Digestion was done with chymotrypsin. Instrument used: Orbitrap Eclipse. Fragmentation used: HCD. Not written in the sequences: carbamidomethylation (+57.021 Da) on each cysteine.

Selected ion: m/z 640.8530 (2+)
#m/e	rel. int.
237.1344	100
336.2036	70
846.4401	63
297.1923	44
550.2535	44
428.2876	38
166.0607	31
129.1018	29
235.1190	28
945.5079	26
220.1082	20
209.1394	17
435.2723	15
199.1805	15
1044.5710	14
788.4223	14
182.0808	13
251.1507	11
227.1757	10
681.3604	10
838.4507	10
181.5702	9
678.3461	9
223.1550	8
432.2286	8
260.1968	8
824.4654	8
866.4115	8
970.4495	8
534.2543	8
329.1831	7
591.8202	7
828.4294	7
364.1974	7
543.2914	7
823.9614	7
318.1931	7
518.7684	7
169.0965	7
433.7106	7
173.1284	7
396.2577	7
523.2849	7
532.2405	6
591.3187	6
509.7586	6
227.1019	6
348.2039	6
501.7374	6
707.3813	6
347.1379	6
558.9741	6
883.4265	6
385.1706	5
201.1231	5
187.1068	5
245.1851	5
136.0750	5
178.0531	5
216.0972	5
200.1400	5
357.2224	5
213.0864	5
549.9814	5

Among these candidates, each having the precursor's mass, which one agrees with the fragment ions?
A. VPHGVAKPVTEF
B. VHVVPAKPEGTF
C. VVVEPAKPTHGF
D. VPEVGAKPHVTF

Candidate B. The matched b and y ions number 1 for A, 9 for B, 1 for C and 1 for D.

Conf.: 99%
Annotated peaks: 550.2535 [y5], 678.3461 [y6], 846.4401 [y8], 945.5079 [y9], 1044.5710 [y10], 591.3187 [y11²⁺], 237.1344 [b2], 336.2036 [b3], 435.2723 [b4], 532.2405 [y5-H2O], 828.4294 [y8-H2O], 318.1931 [b3-H2O], 357.2224 [b7-H2O²⁺], 209.1394 [a2], 169.0965 [int. PA], 200.1400 [int. AK], 227.1019 [int. PE], 297.1923 [int. PAK], 385.1706 [int. PEGT], 523.2849 [int. PAKPE], 591.8202 [y11²⁺ iso1]